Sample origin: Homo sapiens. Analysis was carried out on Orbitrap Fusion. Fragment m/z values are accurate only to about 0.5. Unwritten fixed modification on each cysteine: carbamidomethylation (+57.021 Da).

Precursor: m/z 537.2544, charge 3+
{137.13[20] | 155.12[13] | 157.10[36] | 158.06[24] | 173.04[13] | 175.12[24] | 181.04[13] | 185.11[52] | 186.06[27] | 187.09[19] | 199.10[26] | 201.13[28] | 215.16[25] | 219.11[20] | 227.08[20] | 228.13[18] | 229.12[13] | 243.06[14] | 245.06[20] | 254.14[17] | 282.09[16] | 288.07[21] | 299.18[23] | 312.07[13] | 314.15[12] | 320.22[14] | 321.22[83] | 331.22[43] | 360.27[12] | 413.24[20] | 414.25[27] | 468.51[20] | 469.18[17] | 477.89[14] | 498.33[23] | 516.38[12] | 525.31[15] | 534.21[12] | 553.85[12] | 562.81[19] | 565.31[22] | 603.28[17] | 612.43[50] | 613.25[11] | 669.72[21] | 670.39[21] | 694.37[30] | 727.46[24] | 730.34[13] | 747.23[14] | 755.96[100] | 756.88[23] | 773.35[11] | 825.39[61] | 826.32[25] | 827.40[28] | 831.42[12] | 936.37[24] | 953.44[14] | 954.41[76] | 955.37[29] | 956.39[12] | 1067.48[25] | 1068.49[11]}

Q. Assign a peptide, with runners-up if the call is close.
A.
* EDINAIEMEEDK(+8)R(+10)	0.99

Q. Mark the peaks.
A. y1 (185.11) | b2-18 (227.08) | b2 (245.06) | y2 (321.22) | y6^2 (413.24) | y7^2 (477.89) | b5-18 or y8-18^2 (525.31) | y8^2 (534.21) | y4 (565.31) | y5 (694.37) | y6 (825.39) | y6+i (826.32) | y7 (954.41) | y7+i (955.37) | y8 (1067.48) | y8+i (1068.49)

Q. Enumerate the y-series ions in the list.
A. y1, y2, y4, y5, y6, y7 and y8.